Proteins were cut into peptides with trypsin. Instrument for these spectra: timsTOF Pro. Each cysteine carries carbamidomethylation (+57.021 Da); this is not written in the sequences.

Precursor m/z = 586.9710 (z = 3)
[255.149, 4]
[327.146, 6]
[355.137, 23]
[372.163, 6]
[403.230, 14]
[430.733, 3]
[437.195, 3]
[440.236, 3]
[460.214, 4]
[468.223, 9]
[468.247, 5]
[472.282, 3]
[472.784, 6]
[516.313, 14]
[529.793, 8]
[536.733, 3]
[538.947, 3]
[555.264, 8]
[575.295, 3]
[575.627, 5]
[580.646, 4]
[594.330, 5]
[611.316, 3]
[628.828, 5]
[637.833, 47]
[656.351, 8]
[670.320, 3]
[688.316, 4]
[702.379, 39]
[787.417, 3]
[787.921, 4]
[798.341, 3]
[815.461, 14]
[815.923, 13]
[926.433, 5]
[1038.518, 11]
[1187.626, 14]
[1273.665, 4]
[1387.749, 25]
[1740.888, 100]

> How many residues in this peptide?
15 residues long.

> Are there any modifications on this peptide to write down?
Yes - deamidation on Q6.

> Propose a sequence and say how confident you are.
QGWLSQ[+0.9840]DKLDAIVER
Estimated confidence: 99%

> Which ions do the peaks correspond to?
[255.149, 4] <unknown>
[327.146, 6] <unknown>
[355.137, 23] <b3-NH3>
[372.163, 6] <b3>
[403.230, 14] <y3>
[430.733, 3] <unknown>
[437.195, 3] <unknown>
[440.236, 3] <unknown>
[460.214, 4] <unknown>
[468.223, 9] <b4-NH3>
[468.247, 5] <unknown>
[472.282, 3] <y8(2+)>
[472.784, 6] <unknown>
[516.313, 14] <y4>
[529.793, 8] <y9(2+)>
[536.733, 3] <unknown>
[538.947, 3] <unknown>
[555.264, 8] <b5-NH3>
[575.295, 3] <unknown>
[575.627, 5] <unknown>
[580.646, 4] <unknown>
[594.330, 5] <unknown>
[611.316, 3] <unknown>
[628.828, 5] <y11-H2O(2+)>
[637.833, 47] <y11(2+)>
[656.351, 8] <unknown>
[670.320, 3] <unknown>
[688.316, 4] <unknown>
[702.379, 39] <y6>
[787.417, 3] <y13(2+)>
[787.921, 4] <y13(2+) isotope>
[798.341, 3] <b7-H2O>
[815.461, 14] <y7>
[815.923, 13] <y14(2+)>
[926.433, 5] <b8-H2O>
[1038.518, 11] <unknown>
[1187.626, 14] <y10>
[1273.665, 4] <unknown>
[1387.749, 25] <y12>
[1740.888, 100] <unknown>

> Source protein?
Malate dehydrogenase (mdh, B8GVT2), residues 200 to 214.

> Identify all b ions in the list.
b3.

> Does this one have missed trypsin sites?
Cleavage did not occur after K8; the total is 1.

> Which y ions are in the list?
y3, y4, y6, y7, y8, y9, y10, y11, y12, y13 and y14.